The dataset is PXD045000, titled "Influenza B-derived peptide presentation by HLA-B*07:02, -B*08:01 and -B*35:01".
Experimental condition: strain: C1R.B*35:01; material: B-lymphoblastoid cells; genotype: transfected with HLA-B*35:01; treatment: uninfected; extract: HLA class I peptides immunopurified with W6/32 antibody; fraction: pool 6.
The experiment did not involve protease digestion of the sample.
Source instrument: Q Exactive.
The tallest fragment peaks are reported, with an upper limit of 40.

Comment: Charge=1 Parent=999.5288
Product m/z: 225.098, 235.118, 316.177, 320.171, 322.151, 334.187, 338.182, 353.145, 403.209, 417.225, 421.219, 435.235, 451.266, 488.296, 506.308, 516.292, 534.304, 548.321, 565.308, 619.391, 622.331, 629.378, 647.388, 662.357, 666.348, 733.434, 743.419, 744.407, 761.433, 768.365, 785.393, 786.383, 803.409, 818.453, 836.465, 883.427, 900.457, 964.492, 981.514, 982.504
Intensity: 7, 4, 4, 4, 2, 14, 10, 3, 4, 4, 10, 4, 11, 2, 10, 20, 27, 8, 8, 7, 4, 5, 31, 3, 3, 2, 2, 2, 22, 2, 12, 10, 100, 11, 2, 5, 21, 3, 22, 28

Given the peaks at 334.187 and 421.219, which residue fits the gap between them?
The difference is 87.032, which corresponds to serine (S), residue mass 87.032.

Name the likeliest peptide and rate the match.
VPHSIINGY (very high, 99%)

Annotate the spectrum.
803.409: y7, 647.388: b6, 982.504: prec-NH3, 534.304: b5, 761.433: b7, 981.514: prec-H2O, 900.457: y8, 516.292: b5-H2O, 334.187: b3, 785.393: y7-H2O, 818.453: b8, 451.266: internal HSII, 421.219: b4, 786.383: y7-NH3, 506.308: a5, 338.182: internal HSI, 548.321: internal PHSII, 225.098: internal HS, 619.391: a6, 629.378: b6-H2O, 883.427: y8-NH3, 435.235: internal PHSI, 403.209: b4-H2O, 235.118: internal PH, 320.171: internal HSI-H2O, 666.348: y6, 353.145: y3, 743.419: b7-H2O, 744.407: b7-NH3, 733.434: a7, 322.151: internal PHS

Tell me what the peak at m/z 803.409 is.
At m/z 803.409 the ion is y7, which denotes the last 7 residues (HSIINGY), charge 1+.

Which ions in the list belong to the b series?
b3, b4, b5, b6, b7 and b8.

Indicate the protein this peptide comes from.
Putative ribosomal protein uL10-like (RPLP0P6, Q8NHW5), residues 237 to 245; number of other genes with the same peptide: 1.